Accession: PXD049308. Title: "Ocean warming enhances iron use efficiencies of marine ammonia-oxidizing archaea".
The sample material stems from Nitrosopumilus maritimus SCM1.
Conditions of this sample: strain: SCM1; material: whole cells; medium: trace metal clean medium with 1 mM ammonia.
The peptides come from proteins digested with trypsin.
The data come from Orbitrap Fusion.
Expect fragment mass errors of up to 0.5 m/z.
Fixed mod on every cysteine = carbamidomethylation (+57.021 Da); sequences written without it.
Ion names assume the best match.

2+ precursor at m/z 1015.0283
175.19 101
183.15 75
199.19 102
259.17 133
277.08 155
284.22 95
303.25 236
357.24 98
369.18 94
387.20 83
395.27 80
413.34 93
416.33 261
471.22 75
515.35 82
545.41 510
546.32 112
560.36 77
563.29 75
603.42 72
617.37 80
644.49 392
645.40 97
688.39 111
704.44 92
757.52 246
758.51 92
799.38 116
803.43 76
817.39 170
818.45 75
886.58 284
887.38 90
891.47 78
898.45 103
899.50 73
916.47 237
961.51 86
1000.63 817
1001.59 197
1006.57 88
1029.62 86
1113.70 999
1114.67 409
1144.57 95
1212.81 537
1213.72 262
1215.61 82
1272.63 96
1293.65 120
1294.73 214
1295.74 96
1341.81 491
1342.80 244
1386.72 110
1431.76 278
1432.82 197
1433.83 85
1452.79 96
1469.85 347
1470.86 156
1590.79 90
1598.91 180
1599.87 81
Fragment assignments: 175.19 y1; 303.25 y2; 416.33 y3; 545.41 y4; 644.49 y5; 757.52 y6; 886.58 y7; 1000.63 y8; 1113.70 y9; 1212.81 y10; 1341.81 y11; 1469.85 y12; 1598.91 y13; 560.36 b5; 688.39 b6; 817.39 b7; 916.47 b8; 1029.62 b9; 1272.63 b11; 183.15 b2-H2O; 284.22 b3-H2O; 413.34 b4-H2O; 799.38 b7-H2O; 898.45 b8-H2O; 546.32 y4+i; 645.40 y5+i; 758.51 y6+i; 818.45 b7+i; 1001.59 y8+i; 1114.67 y9+i; 1213.72 y10+i; 1342.80 y11+i; 1470.86 y12+i; 1599.87 y13+i
Likeliest peptide: LSTEEQEVLNEIVEIQR
How sure: 99%
Elemental formula: C86H145N23O33
Calculated mass: 2028.0375 Da
Mass error: +2.2 ppm
Backbone bonds with an ion: 13 of 16
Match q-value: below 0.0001
Protein match: Probable translation initiation factor IF-2 (infB, A9A2Z7)
Position in protein: 569-585
Order taken from the database: L1-E4